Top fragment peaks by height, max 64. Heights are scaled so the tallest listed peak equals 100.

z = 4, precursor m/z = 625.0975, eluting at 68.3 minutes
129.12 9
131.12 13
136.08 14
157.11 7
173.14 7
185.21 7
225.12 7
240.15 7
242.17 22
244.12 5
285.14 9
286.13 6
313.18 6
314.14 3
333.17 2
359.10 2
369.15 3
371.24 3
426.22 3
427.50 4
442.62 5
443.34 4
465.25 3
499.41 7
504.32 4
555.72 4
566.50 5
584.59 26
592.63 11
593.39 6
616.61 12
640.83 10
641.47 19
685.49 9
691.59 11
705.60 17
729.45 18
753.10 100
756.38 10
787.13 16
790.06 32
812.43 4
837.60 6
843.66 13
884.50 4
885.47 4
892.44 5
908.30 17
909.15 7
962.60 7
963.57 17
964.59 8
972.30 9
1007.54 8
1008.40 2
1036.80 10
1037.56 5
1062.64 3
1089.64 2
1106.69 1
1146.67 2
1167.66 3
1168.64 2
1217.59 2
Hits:
  LQAIEKELYELGLLKDHSLER (99%)
Mods: none
Formula: C112H185N29O35
Intensity explained: 61%
Backbone bonds with an ion: 15 of 20
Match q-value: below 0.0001
Measured neutral mass: 2496.361 Da
Order not shown by the fragments: L1-Q2, G12-L13, S18-R21
What each peak is: {"immonium Y": 136.08, "b2-NH3": 225.12, "b2": 242.17, "a3": 285.14, "b3": 313.18, "b4": 426.22, "y8++": 499.41, "y4": 504.32, "y10++": 584.59, "y11++": 640.83, "y5": 641.47, "b12-H2O++ or y17-H2O+++": 685.49, "y17+++": 691.59, "y12++": 705.60, "y18+++": 729.45, "y19+++": 753.10, "y6": 756.38, "y13++": 787.13, "b7": 812.43, "y14++": 843.66, "y7": 884.50, "y15++": 908.30, "y16++": 972.30, "y17++": 1036.80, "y10": 1167.66, "y10 isotope": 1168.64, "b10": 1217.59}

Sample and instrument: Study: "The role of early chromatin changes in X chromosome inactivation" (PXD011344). The biological source of the sample is Mus musculus. Digestion was done with trypsin. Acquisition: HCD on Orbitrap Fusion. Low-resolution MS/MS; allow 0.5 m/z on fragment masses.